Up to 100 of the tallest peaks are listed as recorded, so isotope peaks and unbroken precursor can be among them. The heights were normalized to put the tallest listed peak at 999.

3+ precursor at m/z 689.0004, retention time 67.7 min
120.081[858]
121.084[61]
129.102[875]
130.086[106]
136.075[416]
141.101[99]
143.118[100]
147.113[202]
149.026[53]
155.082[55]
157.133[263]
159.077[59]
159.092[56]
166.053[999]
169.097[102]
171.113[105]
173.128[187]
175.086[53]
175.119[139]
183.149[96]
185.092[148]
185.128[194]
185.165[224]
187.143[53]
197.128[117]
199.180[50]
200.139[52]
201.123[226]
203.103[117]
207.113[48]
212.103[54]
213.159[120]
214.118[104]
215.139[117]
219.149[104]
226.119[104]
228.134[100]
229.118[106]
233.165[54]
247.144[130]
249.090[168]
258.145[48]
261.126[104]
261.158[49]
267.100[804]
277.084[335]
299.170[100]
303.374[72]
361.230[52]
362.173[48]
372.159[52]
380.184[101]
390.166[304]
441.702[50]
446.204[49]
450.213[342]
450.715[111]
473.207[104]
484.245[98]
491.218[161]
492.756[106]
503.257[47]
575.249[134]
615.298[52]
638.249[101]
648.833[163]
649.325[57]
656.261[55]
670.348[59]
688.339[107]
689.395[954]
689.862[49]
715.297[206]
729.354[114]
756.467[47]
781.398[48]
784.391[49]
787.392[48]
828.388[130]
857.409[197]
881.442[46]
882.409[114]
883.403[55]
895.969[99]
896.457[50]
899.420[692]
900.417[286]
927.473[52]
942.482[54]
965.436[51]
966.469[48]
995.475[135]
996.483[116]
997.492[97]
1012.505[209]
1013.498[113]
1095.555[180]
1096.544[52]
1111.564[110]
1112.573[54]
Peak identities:
* 157.133 = a2
* 166.053 = y1
* 185.128 = b2
* 203.103 = y2-64
* 249.090 = y2-18
* 267.100 = y2
* 299.170 = NAI internal
* 362.173 = y3-18
* 372.159 = IM(ox)E-18 internal
* 380.184 = y3
* 390.166 = IM(ox)E internal
* 441.702 = b8-17^2+
* 446.204 = NAIM(ox) internal
* 450.213 = b8^2+
* 450.715 = b8^2+ M+1
* 491.218 = y4-18
* 638.249 = y5-18
* 648.833 = b12^2+
* 656.261 = y5
* 670.348 = b6
* 784.391 = b7
* 899.420 = b8
* 900.417 = b8 M+1
* 995.475 = b9-17
* 996.483 = b9-17 M+1
* 997.492 = b9-17 M+2
* 1012.505 = b9
* 1111.564 = b10
* 1112.573 = b10 M+1
Top hit: ALKNNENDIVNAIM(ox)ELTM(ox)
Probability correct: 0.99
PTMs: oxidation on M14 and oxidation on M18
Chemical formula: C85H145N23O32S2
Mass error: -3.6 ppm
Cleavages seen: 11 of 17
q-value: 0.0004
Protein match: Nascent polypeptide-associated complex subunit alpha (naca, A0A2B4RW91)
Observed mass: 2063.979 Da
Order taken from the database: A1-L2, K3-E6, N11-A12, M14-E15

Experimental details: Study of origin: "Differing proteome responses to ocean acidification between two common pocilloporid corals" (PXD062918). The sample comes from Stylophora pistillata. Experimental condition: material: whole body tissue; treatment: seawater pCO2 ~940 ppm; time: 62 days; medium: seawater at 28 C; method: Q Exactive HF, label-free. The digest was prepared with trypsin. Fragmentation: HCD.